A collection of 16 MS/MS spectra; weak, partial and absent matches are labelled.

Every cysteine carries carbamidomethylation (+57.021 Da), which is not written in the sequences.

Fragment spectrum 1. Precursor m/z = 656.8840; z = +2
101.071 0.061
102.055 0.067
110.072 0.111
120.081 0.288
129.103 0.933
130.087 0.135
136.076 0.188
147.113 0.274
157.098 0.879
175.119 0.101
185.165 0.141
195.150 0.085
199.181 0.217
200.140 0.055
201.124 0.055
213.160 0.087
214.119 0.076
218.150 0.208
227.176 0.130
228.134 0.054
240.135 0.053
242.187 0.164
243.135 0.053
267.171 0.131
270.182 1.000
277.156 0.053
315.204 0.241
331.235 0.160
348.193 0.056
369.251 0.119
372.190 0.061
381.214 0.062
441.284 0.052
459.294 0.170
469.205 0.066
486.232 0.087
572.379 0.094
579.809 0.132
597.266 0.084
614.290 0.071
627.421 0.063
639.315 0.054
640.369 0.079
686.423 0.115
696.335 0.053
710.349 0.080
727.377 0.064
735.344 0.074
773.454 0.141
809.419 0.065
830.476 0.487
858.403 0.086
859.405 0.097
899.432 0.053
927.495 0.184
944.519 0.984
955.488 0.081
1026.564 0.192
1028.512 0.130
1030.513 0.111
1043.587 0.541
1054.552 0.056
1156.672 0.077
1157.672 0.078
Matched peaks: imm(Q) 101.071, y1-H2O 129.103, y1-NH3 130.087, y1 147.113, y2-H2O 200.140, y2-NH3 201.124, y2 218.150, y3 331.235, int GSNL 372.190, y4-H2O 441.284, y4 459.294, y5 572.379, y6 686.423, y7 773.454, y8 830.476, y9-NH3 927.495, y9 944.519, y10-NH3 1026.564, y10 1043.587, y11 1156.672, y11 isotope 1157.672
Proposed sequence: [Acetyl]-LIVNGSNLQIAK selected as M+1
Confidence: 99%
Share of listed intensity explained: 46%

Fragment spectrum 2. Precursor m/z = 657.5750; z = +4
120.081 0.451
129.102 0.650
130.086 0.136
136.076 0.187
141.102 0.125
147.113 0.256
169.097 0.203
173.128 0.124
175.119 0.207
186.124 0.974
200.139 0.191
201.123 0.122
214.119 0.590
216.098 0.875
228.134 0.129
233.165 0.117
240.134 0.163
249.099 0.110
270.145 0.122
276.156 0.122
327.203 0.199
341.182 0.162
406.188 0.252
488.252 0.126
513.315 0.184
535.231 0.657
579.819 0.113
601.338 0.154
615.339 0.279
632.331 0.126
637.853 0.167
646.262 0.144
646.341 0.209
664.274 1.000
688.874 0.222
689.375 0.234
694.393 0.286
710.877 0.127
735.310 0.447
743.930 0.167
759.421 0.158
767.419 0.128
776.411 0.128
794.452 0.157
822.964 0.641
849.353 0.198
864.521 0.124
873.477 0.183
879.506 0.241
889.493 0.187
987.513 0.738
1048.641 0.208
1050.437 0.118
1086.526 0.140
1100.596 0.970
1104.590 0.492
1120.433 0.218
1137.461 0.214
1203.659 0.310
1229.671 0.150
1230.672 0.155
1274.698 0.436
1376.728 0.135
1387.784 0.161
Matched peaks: imm(F) 120.081, imm(Y) 136.076, y1 175.119, b3-H2O++ 186.124, a2 233.165, int PTA 270.145, int PTAA 341.182, y3 406.188, int PTAAF 488.252, y4 535.231, b10++ 579.819, int PTAAFI 601.338, b11++ 615.339, y5-H2O 646.262, y5 664.274, b12++ 688.874, b5 689.375, y6 735.310, b6 776.411, y7 849.353, b7 889.493, y9 1050.437, y10-NH3 1120.433, y10 1137.461, b11 1229.671, b11 isotope 1230.672, b12 1376.728
Proposed sequence: IFKHYSIPTAAFISSNNAEECAR selected as M+1
Confidence: 99%
Share of listed intensity explained: 42%

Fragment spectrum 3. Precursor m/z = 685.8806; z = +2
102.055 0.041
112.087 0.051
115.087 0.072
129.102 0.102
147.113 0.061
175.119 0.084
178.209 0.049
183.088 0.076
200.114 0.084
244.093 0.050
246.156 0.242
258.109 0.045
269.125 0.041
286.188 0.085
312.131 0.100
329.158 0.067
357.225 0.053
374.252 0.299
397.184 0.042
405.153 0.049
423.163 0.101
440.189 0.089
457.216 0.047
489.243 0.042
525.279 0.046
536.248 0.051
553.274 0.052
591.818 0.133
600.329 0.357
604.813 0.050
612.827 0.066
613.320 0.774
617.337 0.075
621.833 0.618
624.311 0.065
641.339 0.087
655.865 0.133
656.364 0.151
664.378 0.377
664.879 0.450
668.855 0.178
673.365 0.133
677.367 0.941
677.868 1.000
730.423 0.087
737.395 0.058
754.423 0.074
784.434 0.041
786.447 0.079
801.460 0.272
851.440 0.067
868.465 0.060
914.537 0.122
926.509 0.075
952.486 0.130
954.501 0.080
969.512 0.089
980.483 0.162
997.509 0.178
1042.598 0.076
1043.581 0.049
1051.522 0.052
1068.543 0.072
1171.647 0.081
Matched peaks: imm(E) 102.055, imm(R-NH3) 112.087, y1-H2O 129.102, y1 147.113, y2-NH3 286.188, y3-NH3 357.225, y3 374.252, b3-NH3 440.189, b3 457.216, b4-NH3 553.274, y5-NH3 600.329, b10++ 612.827, y5 617.337, b5-NH3 624.311, b5 641.339, precursor-NH3++ 677.367, precursor-NH3++ isotope 677.868, y6 730.423, b6-NH3 737.395, b6 754.423, y7-NH3 784.434, y7 801.460, b7-NH3 851.440, b7 868.465, y8 914.537, a8 969.512, b8-NH3 980.483, b8 997.509, y9 1043.581, b9-NH3 1051.522, b9 1068.543
Proposed sequence: [Acetyl]-REQ[Deamidated]IAINEARK
Confidence: 90%
Error: +11.1 ppm | Share of listed intensity explained: 50%

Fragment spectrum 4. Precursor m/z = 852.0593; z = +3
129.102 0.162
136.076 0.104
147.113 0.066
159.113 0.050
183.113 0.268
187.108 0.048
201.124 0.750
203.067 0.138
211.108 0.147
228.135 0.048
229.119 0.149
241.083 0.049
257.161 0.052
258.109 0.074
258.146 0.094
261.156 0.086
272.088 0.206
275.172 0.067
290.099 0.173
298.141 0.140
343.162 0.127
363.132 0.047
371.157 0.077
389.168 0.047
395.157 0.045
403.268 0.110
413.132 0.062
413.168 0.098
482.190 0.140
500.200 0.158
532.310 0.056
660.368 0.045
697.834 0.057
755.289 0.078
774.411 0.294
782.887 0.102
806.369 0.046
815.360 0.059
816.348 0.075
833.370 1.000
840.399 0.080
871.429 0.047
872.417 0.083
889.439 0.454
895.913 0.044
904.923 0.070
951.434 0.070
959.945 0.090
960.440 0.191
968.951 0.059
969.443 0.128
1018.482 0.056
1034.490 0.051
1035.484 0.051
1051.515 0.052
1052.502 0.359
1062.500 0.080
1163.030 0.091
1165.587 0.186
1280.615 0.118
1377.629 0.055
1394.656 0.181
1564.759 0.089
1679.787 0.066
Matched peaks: y1-H2O 129.102, imm(Y) 136.076, y1 147.113, int VS-CO 159.113, int VS 187.108, a2 201.124, int SD 203.067, b2-H2O 211.108, int VQ 228.135, b2 229.119, y2-H2O 257.161, int QE 258.109, y2-NH3 258.146, int SDS-H2O 272.088, y2 275.172, int SDS 290.099, b3-H2O 298.141, int LND 343.162, int VSDS 389.168, y3 403.268, b4-H2O 413.168, b5-H2O 500.200, y4 532.310, y5 660.368, y11++ 697.834, y6 774.411, y13++ 782.887, y14++ 840.399, y7-H2O 871.429, y7-NH3 872.417, y7 889.439, y15-H2O++ 895.913, y15++ 904.923, y16-H2O++ 959.945, y16-NH3++ 960.440, y16++ 968.951, y16++ isotope 969.443, y17++ 1018.482, y8-H2O 1034.490, y8-NH3 1035.484, y8 1052.502, y20++ 1163.030, y9 1165.587, y10 1280.615, y11-NH3 1377.629, y11 1394.656, y13 1564.759, y14 1679.787
Proposed sequence: EVSDSVQEDGLNDLYN[Deamidated]NQEKQK selected as M+1
Confidence: 90%
Could also be: EVSDSVQEDGLNDLYNN[Deamidated]QEKQK selected as M+1 (confidence 5%)
Share of listed intensity explained: 73%

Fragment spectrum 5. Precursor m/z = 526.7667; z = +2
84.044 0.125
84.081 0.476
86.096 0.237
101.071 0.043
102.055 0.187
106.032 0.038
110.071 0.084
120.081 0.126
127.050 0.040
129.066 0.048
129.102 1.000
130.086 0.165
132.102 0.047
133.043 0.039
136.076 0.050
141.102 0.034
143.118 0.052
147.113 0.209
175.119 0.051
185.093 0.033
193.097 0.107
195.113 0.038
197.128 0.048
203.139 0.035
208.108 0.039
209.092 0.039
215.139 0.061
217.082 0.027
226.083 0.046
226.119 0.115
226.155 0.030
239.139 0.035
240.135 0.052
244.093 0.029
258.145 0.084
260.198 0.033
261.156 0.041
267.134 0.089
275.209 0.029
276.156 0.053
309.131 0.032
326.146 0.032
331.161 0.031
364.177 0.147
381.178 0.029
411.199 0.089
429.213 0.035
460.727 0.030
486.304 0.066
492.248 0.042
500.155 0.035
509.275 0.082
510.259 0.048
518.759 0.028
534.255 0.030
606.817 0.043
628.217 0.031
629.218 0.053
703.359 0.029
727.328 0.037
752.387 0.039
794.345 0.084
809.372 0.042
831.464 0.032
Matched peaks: imm(E-H2O) 84.044, imm(K-NH3) 84.081, imm(L/I) 86.096, imm(E) 102.055, imm(F) 120.081, y1-H2O 129.102, y1-NH3 130.086, y1 147.113, b2-H2O 197.128, b2 215.139, y2-H2O 258.145, y2 276.156, y7-NH3++ 411.199, y4-H2O 492.248, y4 510.259
Proposed sequence: TLN[Deamidated]NVSFEK
Confidence: 60%
Could also be: TLNN[Deamidated]VSFEK (confidence 40%)

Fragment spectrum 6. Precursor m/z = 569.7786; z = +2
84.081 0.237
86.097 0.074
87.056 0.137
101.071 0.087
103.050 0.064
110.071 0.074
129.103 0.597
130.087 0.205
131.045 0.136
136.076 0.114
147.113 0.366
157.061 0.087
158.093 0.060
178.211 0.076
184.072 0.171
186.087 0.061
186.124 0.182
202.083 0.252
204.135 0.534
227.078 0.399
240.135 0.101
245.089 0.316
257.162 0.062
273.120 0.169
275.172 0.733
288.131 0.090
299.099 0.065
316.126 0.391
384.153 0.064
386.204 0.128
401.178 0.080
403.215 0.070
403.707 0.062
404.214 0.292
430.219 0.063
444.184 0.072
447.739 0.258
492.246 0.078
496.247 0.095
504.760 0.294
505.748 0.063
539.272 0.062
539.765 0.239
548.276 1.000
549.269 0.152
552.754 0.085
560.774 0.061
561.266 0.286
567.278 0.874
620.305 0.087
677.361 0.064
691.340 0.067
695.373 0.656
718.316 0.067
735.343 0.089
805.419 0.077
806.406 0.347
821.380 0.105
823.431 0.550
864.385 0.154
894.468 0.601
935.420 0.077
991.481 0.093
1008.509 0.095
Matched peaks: imm(K-NH3) 84.081, imm(Q) 101.071, y1-H2O 129.103, y1-NH3 130.087, imm(Y) 136.076, y1 147.113, y2-H2O 186.124, y2 204.135, y3-H2O 257.162, y3 275.172, y4-H2O 386.204, y7-H2O++ 403.215, y7-NH3++ 403.707, y4 404.214, y8++ 447.739, int KYEA 492.246, y9-H2O++ 496.247, y5-H2O 549.269, precursor-NH3++ 561.266, y5 567.278, y6-H2O 677.361, y6 695.373, y7-H2O 805.419, y7-NH3 806.406, y7 823.431, y8 894.468, b8 935.420, y9-H2O 991.481
Proposed sequence: [Acetyl]-SN[Deamidated]AQKYEAGK
Confidence: 90%
Error: +10.9 ppm | Share of listed intensity explained: 59%

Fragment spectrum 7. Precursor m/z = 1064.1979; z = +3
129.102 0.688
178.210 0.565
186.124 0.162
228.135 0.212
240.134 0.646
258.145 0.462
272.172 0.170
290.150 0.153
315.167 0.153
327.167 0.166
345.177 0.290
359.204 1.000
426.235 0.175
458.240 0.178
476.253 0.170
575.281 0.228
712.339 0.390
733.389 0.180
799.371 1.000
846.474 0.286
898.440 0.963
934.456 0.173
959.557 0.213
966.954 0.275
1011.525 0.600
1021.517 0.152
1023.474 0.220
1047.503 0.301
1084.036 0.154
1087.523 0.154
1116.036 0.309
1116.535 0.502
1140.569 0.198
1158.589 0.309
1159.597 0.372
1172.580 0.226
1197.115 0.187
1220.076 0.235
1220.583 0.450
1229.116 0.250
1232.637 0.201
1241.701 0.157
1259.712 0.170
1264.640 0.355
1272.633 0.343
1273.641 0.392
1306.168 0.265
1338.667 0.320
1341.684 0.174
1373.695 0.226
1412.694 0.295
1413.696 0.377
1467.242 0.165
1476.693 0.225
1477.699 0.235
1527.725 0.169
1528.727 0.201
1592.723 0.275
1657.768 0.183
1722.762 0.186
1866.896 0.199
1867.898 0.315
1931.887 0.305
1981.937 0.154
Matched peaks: none made
Proposed sequence: no peptide assigned

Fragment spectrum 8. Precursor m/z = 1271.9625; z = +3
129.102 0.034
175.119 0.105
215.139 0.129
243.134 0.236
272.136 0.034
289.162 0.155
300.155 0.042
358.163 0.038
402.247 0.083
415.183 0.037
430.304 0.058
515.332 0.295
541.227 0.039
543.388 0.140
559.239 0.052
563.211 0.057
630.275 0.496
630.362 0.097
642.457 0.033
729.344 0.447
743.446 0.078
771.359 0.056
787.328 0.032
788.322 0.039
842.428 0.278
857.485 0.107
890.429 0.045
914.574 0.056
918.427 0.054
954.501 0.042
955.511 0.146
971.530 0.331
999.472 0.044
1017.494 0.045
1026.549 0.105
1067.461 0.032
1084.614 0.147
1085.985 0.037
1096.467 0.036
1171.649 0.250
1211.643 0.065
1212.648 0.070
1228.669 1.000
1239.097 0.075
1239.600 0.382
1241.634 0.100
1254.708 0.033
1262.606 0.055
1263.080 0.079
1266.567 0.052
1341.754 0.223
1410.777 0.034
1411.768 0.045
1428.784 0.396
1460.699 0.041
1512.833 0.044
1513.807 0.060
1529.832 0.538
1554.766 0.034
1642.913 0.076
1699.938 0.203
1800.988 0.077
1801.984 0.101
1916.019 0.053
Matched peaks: none made
Proposed sequence: unassigned

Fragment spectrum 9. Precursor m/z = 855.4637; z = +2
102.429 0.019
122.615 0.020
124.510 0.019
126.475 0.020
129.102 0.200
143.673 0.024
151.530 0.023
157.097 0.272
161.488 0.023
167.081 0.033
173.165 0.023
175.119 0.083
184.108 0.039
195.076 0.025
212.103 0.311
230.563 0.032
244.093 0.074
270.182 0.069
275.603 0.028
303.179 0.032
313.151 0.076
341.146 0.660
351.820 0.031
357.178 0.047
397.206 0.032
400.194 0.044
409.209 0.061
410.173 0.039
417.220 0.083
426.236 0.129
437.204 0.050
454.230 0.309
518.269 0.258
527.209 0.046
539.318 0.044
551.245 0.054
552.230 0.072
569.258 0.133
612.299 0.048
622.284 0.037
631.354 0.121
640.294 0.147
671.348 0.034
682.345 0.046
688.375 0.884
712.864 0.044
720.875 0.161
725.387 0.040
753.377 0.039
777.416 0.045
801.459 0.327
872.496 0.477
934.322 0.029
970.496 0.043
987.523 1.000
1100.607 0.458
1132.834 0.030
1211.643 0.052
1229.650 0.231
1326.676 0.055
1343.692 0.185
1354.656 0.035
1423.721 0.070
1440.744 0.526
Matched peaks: y1 175.119, int PN-CO 184.108, int PN 212.103, int NE 244.093, y2 303.179, int PNE 341.146, int NEI 357.178, y3-NH3 400.194, y3 417.220, int LPNE 454.230, y4 518.269, int PNEID 569.258, y5 631.354, int PNEIDA 640.294, y6-NH3 671.348, y6 688.375, y13++ 720.875, y14++ 777.416, y7 801.459, y8 872.496, y9-NH3 970.496, y9 987.523, y10 1100.607, y11-H2O 1211.643, y11 1229.650, y12-NH3 1326.676, y12 1343.692, y13-NH3 1423.721, y13 1440.744
Proposed sequence: [Acetyl]-ILPNEIDAIGITNQR selected as M+1
Confidence: 99%
Share of listed intensity explained: 79%

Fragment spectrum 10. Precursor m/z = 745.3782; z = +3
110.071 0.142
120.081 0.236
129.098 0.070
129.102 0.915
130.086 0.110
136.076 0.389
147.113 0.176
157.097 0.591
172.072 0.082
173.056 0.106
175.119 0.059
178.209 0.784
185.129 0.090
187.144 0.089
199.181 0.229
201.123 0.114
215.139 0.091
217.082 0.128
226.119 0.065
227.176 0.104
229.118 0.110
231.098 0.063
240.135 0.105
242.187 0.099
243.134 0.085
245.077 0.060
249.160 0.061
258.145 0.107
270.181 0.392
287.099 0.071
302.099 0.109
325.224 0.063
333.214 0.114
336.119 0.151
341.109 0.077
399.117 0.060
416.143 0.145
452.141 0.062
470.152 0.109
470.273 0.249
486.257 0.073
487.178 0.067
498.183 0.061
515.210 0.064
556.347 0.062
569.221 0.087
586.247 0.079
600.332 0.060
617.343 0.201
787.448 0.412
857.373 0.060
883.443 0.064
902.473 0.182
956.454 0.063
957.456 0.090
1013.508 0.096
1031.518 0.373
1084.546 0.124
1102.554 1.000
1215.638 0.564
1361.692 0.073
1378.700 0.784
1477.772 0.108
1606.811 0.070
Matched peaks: none made
Proposed sequence: unknown

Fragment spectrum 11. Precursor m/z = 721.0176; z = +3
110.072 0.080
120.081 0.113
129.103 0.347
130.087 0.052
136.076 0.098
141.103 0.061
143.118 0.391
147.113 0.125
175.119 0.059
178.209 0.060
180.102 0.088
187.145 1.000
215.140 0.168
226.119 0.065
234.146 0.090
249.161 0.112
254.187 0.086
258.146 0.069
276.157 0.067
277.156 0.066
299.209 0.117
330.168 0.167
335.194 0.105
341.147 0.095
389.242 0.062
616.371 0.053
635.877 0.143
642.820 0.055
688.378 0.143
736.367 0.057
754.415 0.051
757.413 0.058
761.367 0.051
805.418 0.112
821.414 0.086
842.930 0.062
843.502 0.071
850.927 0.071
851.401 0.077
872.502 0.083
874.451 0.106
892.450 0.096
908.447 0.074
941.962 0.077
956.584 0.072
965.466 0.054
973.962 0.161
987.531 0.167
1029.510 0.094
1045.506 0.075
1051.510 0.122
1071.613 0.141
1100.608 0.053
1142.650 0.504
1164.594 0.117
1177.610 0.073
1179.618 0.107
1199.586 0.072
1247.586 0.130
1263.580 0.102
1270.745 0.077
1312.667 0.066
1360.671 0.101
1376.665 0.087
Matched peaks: imm(H) 110.072, y1-H2O 129.103, y1-NH3 130.087, y1 147.113, a2 187.145, b2 215.140, int GPA 226.119, y2 234.146, b3 330.168, y3 335.194, y7 805.418, y16++ 842.930, y8 892.450, y18-CH4SO++ 941.962, y18++ 973.962, y9 1029.510, y11 1247.586, y12 1360.671
Proposed sequence: TIDM[Oxidation]GPAVISMHSPMEITSK
Confidence: 55%
Could also be: TIDMGPAVISM[Oxidation]HSPMEITSK (confidence 25%); TIDMGPAVISMHSPM[Oxidation]EITSK (confidence 20%)

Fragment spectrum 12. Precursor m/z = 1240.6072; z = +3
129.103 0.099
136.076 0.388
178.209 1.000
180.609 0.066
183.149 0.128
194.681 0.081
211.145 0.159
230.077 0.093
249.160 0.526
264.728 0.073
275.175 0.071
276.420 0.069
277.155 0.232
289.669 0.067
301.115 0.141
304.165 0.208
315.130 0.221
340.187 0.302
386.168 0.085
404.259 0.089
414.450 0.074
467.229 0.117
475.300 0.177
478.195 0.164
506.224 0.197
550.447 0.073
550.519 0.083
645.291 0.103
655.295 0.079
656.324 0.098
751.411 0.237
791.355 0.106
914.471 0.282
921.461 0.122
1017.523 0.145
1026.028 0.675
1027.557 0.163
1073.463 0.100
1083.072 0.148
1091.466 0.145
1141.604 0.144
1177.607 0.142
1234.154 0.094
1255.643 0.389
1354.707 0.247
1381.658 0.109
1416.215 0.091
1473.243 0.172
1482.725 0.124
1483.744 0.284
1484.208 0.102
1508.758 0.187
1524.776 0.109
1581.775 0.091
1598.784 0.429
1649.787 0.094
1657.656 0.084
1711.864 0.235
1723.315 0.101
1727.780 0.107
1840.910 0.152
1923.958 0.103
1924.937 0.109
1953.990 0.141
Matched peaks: none made
Proposed sequence: not identified

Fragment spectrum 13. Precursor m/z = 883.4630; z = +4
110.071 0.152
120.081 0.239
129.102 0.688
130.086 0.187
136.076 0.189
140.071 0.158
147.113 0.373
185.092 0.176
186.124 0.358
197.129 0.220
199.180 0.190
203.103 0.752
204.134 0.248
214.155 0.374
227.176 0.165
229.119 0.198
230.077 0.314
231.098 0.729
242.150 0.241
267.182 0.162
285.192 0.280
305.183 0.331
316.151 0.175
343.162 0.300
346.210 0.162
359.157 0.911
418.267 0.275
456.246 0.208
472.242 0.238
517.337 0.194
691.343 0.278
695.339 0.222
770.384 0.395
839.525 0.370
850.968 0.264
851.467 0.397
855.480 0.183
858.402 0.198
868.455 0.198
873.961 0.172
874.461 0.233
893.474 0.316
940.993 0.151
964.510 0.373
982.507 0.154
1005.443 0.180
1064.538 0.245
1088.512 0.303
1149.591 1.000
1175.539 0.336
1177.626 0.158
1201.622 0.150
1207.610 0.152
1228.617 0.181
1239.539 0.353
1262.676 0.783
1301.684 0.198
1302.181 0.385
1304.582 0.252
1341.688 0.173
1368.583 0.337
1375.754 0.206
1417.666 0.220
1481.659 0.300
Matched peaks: none made
Proposed sequence: unknown

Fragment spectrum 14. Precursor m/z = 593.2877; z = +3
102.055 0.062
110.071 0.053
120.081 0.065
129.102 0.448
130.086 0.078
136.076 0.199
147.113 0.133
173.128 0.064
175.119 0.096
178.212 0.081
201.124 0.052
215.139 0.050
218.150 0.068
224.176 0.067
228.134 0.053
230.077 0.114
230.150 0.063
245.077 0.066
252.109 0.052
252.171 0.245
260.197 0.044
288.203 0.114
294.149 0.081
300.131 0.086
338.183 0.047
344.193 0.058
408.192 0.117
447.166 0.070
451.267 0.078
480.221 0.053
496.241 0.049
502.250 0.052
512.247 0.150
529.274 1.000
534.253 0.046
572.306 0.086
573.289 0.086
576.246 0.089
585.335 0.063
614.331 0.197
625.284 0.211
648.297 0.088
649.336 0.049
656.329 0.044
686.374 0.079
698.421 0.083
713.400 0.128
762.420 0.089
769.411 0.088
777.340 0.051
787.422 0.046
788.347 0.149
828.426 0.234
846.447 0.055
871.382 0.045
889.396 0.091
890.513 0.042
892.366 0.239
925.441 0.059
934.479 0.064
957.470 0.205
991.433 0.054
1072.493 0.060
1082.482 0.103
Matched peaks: imm(E) 102.055, y1-H2O 129.102, y1-NH3 130.086, y1 147.113, y2-NH3 201.124, y2 218.150, y5 534.253, b5 573.289, y6 648.297, b6 686.374, b7-H2O 769.411, y7 777.340, b7 787.422, y8 892.366, y9 991.433
Proposed sequence: N[Deamidated]SKLEITVDENNSDAK
Confidence: 99%
Error: +2.0 ppm | Share of listed intensity explained: 23%

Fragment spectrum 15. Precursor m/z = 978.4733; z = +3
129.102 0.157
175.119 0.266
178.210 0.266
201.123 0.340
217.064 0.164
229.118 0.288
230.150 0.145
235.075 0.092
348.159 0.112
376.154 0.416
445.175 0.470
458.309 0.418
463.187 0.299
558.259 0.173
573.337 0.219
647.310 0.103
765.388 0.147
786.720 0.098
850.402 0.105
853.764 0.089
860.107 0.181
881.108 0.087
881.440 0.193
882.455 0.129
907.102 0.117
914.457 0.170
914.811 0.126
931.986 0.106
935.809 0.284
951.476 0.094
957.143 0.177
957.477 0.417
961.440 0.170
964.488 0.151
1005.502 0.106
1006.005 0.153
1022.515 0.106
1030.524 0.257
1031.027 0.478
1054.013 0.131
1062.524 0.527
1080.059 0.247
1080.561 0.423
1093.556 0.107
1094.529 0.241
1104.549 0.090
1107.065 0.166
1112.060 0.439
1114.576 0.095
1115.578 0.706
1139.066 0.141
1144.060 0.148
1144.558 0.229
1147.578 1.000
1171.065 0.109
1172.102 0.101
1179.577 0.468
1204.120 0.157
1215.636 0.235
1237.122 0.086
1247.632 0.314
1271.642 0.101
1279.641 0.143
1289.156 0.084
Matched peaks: none made
Proposed sequence: no reliable match

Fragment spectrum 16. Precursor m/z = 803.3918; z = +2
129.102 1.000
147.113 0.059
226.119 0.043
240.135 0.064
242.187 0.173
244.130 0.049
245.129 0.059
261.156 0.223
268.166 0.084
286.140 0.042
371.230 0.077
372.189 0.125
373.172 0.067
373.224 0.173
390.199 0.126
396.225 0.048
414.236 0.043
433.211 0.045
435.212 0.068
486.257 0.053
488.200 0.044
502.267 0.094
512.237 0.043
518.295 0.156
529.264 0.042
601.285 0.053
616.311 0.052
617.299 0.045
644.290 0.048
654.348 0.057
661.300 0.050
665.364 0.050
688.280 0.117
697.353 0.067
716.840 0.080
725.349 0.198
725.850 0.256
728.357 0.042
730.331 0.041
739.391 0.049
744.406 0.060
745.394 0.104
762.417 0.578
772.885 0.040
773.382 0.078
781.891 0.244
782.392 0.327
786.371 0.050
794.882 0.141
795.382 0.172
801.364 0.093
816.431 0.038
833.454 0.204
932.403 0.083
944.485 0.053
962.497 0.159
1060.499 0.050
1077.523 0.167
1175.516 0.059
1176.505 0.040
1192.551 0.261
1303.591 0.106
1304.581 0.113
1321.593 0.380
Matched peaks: y1-H2O 129.102, y1 147.113, y2-NH3 244.130, int PF 245.129, y2 261.156, y3-H2O 372.189, y3-NH3 373.172, int PFK 373.224, y3 390.199, int KEDD 488.200, int PFKE 502.267, y4 518.295, int PFKEN 616.311, y11++ 661.300, y5 665.364, y12-NH3++ 716.840, y12++ 725.349, y12++ isotope 725.850, y6-H2O 744.406, y6-NH3 745.394, y6 762.417, y7-NH3 816.431, y7 833.454, y8-H2O 944.485, y8 962.497, y9-NH3 1060.499, y9 1077.523, y10-NH3 1175.516, y10-NH3 isotope 1176.505, y10 1192.551, y11-H2O 1303.591, y11-H2O isotope 1304.581, y11 1321.593
Proposed sequence: [Acetyl]-LKEDDEAPFKENK selected as M+1
Confidence: 99%
Share of listed intensity explained: 67%

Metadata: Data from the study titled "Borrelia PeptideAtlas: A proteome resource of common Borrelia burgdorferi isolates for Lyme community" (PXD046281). organism=Borreliella burgdorferi.